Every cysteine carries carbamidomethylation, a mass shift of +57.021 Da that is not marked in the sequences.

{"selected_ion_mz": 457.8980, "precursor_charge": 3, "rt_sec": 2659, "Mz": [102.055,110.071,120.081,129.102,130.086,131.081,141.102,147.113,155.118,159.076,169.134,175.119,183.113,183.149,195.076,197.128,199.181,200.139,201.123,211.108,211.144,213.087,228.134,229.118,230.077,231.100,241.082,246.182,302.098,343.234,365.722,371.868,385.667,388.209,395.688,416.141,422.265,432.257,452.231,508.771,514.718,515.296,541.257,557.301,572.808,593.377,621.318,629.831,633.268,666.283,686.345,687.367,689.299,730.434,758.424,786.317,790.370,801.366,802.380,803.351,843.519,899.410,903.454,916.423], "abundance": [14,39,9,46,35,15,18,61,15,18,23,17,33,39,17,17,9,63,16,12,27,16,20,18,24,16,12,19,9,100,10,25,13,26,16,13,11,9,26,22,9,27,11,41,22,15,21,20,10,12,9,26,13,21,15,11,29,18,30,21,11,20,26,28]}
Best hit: EEPLLNEDKER - 99%
PTMs: none
Formula: C57H94N16O23
Calculated monoisotopic mass: 1370.6678 Da
Mass error: +3.2 ppm
Explained intensity: 19%
Observed mass: 1370.672 Da
Order not shown by the fragments: N6-D8, K9-E10
Fragment annotation: 175.119 = y1 | 432.257 = y3 | 790.370 = y6 | 395.688 = y6²⁺ | 903.454 = y7 | 452.231 = y7²⁺ | 508.771 = y8²⁺ | 557.301 = y9²⁺ | 371.868 = y9³⁺ | 241.082 = b2-H2O | 102.055 = a1 | 231.100 = a2 | 686.345 = precursor²⁺

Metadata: Cleavage enzyme: trypsin. Fragment ions were generated by HCD.